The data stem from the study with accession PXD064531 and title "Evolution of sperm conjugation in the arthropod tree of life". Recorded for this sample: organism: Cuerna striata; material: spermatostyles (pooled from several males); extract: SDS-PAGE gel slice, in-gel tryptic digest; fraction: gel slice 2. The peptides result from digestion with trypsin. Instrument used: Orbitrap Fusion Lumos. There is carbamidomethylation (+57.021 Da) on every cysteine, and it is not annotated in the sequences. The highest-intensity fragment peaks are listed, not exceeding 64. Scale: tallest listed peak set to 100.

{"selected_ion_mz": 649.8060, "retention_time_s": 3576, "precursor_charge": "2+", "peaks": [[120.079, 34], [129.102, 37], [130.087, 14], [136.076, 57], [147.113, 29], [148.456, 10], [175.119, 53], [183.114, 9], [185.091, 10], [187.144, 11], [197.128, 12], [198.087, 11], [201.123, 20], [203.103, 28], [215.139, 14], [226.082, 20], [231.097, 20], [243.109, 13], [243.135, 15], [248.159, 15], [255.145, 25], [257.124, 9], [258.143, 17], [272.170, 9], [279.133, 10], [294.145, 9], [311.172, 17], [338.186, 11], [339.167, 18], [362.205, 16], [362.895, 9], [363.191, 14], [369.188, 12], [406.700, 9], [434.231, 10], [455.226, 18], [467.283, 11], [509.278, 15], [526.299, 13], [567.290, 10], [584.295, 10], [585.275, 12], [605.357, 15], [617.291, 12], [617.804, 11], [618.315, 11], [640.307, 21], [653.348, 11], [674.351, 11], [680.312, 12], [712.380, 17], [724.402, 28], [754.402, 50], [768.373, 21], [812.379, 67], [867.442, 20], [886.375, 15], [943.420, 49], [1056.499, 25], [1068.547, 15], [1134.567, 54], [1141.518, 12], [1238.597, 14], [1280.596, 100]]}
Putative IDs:
#1 QNLMSTDNFTK - high
Molecular formula: C54H87N15O20S; Theoretical neutral mass: 1297.5973 Da; Mass error: +0.2 ppm; Bonds covered: 6 of 10; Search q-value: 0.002
Interpreted peaks: 812.379 [y7], 943.420 [y8], 129.102 [y1-H2O], 120.079 [Imm-F], 147.113 [y1], 1056.499 [y9], 226.082 [b2-NH3], 339.167 [b3-NH3], 886.375 [b8-H2O], 509.278 [y4], 248.159 [y2], 130.087 [y1-NH3], 243.109 [b2], 338.186 [b3-H2O], 406.700 [y7++]